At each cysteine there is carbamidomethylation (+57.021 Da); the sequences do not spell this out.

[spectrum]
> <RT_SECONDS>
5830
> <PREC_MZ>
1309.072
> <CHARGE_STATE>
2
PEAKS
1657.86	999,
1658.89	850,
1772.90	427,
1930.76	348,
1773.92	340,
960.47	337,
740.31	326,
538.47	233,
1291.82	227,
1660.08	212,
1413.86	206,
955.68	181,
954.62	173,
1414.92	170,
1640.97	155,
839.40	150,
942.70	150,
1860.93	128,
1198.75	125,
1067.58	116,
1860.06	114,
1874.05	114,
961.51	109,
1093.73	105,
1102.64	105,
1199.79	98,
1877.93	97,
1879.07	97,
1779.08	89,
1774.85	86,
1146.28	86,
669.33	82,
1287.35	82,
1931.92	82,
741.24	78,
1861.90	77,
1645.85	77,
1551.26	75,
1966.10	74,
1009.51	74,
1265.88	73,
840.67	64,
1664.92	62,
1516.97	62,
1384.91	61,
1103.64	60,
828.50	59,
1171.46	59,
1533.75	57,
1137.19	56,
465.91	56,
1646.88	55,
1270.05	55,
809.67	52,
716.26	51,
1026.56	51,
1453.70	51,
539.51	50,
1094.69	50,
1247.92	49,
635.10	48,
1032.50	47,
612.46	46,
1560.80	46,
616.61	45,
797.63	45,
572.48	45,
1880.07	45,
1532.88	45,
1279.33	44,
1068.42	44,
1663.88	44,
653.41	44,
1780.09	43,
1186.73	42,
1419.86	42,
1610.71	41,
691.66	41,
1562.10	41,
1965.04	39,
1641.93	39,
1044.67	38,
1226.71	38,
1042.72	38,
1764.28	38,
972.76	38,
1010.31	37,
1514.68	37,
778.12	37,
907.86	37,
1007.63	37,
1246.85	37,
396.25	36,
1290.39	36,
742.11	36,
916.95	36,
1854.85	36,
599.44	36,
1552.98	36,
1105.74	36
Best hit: YYSWSGTDPFTNMLDVSDYPMK
Match confidence: 99%
Mods: none | Molecular formula: C119H165N25O38S2 | Backbone bonds with an ion: 16 of 21 | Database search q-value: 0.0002 | Protein's organism: Myxococcus xanthus | Residues the ladder does not order: T11-N12, Y19-K22
Fragment assignments:
b3-H2O+	396.25
y4+	538.47
y4+ isotope	539.51
a4+	572.48
y5+	653.41
b5-H2O+	669.33
a6+	716.26
y6+	740.31
y6+ isotope	741.24
y7+	839.40
b8-H2O+	942.70
y8+	954.62
b8+	960.47
b8+ isotope	961.51
y18++	1009.51
y9+	1067.58
y9+ isotope	1068.42
y19-H2O++	1093.73
y19++	1102.64
y20++	1146.28
b10-H2O+	1186.73
y10+	1198.75
y10+ isotope	1199.79
y12+	1413.86
y12+ isotope	1414.92
b12+	1419.86
b13-NH3+	1533.75
y13+	1560.80
y14-NH3+	1640.97
y14-NH3+ isotope	1641.93
b14-H2O+	1645.85
y14+	1657.86
y14+ isotope	1658.89
b14+	1663.88
y15+	1772.90
y15+ isotope	1773.92
b15+	1779.08
b15+ isotope	1780.09
b16-H2O+	1860.06
y16+	1874.05
b16+	1877.93
b16+ isotope	1879.07
y17+	1930.76
y17+ isotope	1931.92
b17+	1965.04

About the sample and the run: Origin (species): Myxococcus xanthus DK 1622. The sample: strain: DK1622; material: colony cells from interaction zone; medium: CTT agar (1.5%); pairing: wild type with wild type (non-boundary); genotype: wild type. Protease for the digest: trypsin. Spectra from LTQ Orbitrap Velos, fragmentation method CID. Expect fragment mass errors of up to 0.5 m/z.